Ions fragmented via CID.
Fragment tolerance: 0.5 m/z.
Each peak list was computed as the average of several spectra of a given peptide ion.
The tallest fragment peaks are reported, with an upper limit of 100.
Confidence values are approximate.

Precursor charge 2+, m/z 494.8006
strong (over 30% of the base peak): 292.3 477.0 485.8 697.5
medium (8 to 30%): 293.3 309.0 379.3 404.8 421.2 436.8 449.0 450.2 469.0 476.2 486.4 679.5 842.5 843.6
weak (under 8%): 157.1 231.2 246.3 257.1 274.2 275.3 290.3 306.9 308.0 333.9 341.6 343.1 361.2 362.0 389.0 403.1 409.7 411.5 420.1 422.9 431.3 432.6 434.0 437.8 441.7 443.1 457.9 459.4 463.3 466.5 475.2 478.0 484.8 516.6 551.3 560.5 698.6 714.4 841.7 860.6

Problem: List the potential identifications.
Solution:
#1 YKHSVVKK, probability 98%

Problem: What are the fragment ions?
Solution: 485.8 (p-H2O²⁺), 697.5 (y6), 292.3 (b2), 842.5 (b7), 679.5 (y6-H2O), 843.6 (b7 isotope), 698.6 (y6 isotope), 714.4 (b6), 560.5 (y5), 274.2 (b2-H2O)

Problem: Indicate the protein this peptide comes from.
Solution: Complement C5 (C5, P01031), residues 690 to 697.